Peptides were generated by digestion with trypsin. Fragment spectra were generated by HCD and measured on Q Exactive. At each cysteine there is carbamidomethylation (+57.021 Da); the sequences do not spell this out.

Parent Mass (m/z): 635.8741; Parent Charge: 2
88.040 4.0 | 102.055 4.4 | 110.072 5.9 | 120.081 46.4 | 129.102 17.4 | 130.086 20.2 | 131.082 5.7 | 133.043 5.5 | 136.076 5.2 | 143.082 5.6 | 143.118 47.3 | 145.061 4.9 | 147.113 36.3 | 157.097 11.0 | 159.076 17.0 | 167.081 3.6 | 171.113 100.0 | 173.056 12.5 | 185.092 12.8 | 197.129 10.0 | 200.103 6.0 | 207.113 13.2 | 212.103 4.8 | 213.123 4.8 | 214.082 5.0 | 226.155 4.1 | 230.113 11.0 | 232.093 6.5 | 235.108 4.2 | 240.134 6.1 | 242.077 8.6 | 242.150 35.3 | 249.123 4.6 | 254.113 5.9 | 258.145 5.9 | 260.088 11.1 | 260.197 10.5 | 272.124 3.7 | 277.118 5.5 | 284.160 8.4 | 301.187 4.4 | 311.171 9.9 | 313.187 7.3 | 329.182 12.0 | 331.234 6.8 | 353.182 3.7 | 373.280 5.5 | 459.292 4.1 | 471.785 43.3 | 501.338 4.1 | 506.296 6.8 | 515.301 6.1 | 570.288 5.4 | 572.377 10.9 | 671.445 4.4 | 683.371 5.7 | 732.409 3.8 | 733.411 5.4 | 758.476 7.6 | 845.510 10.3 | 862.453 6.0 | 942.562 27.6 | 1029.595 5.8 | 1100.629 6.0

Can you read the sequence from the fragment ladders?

Precursor at m/z 635.8741 and 2+, hence neutral mass 1269.734 Da.

y-ion ladder, read starting at the C-terminus, from H2O plus a proton (19.018):
y1 147.113: +128.095 = K
y2 260.197: +113.084 = L/I
y3 373.280: +113.083 = L/I
y4 501.338: +128.058 = Q
y5 572.377: +71.039 = A
y6 671.445: +99.068 = V
y7 758.476: +87.031 = S
y8 845.510: +87.034 = S
y9 942.562: +97.052 = P
y10 1029.595: +87.033 = S
y11 1100.629: +71.034 = A
Taking the last y ion from MH+ leaves 170.11 = tentatively A + V, or G + L/I, order unknown

b series read N-terminus first; origin at a proton (1.007):
b2 171.113: +170.106 = tentatively A + V, or G + L/I, order unknown
b3 242.150: +71.037 = A
b4 329.182: +87.032 = S

From these steps alone: {170.106}ASPSSVAQLLK. Each L may be isoleucine.

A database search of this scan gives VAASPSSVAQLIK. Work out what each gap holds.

170.106 Da is VA, whose residues add up to 170.106.
Peptide mass: 1269.729 Da (calculated).

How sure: 99%
Matched peaks: y1-H2O (129.102), y1-NH3 (130.086), int. AS-CO (131.082), int. AA (143.082), a2 (143.118), y1 (147.113), int. SP-CO (157.097), int. AS (159.076), int. SP-H2O (167.081), b2 (171.113), int. SP (185.092), int. AQ (200.103), int. AAS-H2O (212.103), int. AAS (230.113), int. SVA-H2O (240.134), b3 (242.150), int. SPS-H2O (254.113), int. SVA (258.145), y2 (260.197), int. SPS (272.124), a4 (301.187), b4-H2O (311.171), int. AQL (313.187), b4 (329.182), y3 (373.280), y9 2+ (471.785), y4 (501.338), y10-H2O 2+ (506.296), y10 2+ (515.301), int. PSSVAQ (570.288), y5 (572.377), y6 (671.445), y7 (758.476), y8 (845.510), y9 (942.562), y10 (1029.595), y11 (1100.629)
Probably mixed in: DGSFECIQAIK/2 at m/z 634.30, with b2 (173.056), b3 (260.088), y3 (331.234), y4 (459.292), y6 (732.409)